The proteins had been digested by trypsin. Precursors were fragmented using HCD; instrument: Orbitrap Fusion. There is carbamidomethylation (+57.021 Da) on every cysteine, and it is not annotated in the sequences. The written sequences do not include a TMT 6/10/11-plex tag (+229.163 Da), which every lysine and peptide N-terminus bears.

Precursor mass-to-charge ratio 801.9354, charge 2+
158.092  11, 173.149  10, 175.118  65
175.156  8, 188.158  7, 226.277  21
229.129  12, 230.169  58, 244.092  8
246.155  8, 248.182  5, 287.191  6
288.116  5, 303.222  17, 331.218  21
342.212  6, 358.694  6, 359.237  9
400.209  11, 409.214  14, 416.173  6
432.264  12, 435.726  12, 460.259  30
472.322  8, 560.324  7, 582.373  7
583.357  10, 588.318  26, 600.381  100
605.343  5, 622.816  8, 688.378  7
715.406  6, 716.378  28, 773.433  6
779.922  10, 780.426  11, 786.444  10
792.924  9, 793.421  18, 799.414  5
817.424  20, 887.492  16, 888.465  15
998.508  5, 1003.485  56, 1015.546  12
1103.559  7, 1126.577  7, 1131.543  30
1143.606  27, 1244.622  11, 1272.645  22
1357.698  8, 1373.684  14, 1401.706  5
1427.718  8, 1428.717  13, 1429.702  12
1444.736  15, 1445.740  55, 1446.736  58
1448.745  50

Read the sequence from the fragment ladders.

The neutral mass of the precursor (m/z 801.9354, 2+) is 1601.856 Da.

y ions read from the C-terminal end; the starting point is water plus a proton (19.018):
y1 175.118: +156.100 = R
y2 246.155: +71.037 = A
y3 359.237: +113.082 = L/I
y4 472.322: +113.085 = L/I
y5 600.381: +128.059 = Q
y6 715.406: +115.025 = D
y7 786.444: +71.038 = A
y8 887.492: +101.048 = T
y9 1015.546: +128.054 = Q
y10 1143.606: +128.060 = Q
y11 1272.645: +129.039 = E
Final y -> MH+: 330.22 = T with the terminal +229.16

b ladder from the N-terminus, baseline proton = 1.007:
b1 331.218: +330.211 = T with the terminal +229.16
b2 460.259: +129.041 = E
b3 588.318: +128.059 = Q
b4 716.378: +128.060 = Q
b5 817.424: +101.046 = T
b6 888.465: +71.041 = A
b7 1003.485: +115.020 = D
b8 1131.543: +128.058 = Q
b9 1244.622: +113.079 = L/I
b10 1357.698: +113.076 = L/I
From the final b ion to the full peptide (MH+, water subtracted): 227.15 = maybe A + R; order not shown

Calculated mass 1601.858 Da; matched peptide TEQQTADQLLAR. The steps do not tell L from I, so the letters chosen there are not shown by the ladders.

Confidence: confident, 99%
Labelled peaks: 175.12 [y1], 246.16 [y2], 359.24 [y3], 472.32 [y4], 600.38 [y5], 715.41 [y6], 786.44 [y7], 887.49 [y8], 1015.55 [y9], 1143.61 [y10], 1272.65 [y11], 331.22 [b1], 460.26 [b2], 588.32 [b3], 716.38 [b4], 817.42 [b5], 888.47 [b6], 1003.49 [b7], 1131.54 [b8], 1244.62 [b9], 1357.70 [b10], 158.09 [y1-NH3], 229.13 [y2-NH3], 342.21 [y3-NH3], 583.36 [y5-NH3], 1126.58 [y10-NH3], 799.41 [b5-H2O], 303.22 [a1], 432.26 [a2], 560.32 [a3], 688.38 [a4], 792.92 [precursor-H2O^2], 793.42 [precursor-NH3^2], 244.09 [int(DQ)], 288.12 [int(TAD)], 416.17 [int(QTAD)], 230.17 [whole tag]